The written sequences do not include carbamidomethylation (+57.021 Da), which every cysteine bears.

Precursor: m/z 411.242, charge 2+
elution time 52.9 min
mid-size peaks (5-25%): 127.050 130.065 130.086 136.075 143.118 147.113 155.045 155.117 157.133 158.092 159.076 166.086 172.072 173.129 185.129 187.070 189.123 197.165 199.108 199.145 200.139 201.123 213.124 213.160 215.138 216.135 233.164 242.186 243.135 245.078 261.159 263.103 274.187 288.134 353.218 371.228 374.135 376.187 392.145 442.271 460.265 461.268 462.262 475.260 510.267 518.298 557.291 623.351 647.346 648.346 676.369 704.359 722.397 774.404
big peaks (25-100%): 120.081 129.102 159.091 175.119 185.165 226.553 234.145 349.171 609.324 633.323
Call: VIFLDSK, moderate, 70% or VILDFSK, very low, 30%
More than one peptide fits the precursor and some of the fragments.
Precursor neutral mass: 820.469 Da
Annotated peaks, taking the likeliest candidate: 185.17 a(2), 129.10 y(1)-H2O, 120.08 immonium F, 609.32 y(5), 234.15 y(2), 349.17 y(3), 147.11 y(1), 213.16 b(2), 376.19 int FLD, 130.09 y(1)-NH3, 216.14 y(2)-H2O

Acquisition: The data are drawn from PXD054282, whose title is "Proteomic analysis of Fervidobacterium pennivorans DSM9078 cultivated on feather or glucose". The sample under study is from Fervidobacterium pennivorans DSM 9078. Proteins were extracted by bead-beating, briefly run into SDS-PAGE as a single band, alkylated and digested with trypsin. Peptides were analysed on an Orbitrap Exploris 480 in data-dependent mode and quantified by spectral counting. The sample: strain: DSM 9078; genome: CP003260. Digestion was done with trypsin. Spectra were acquired on Orbitrap Exploris 480.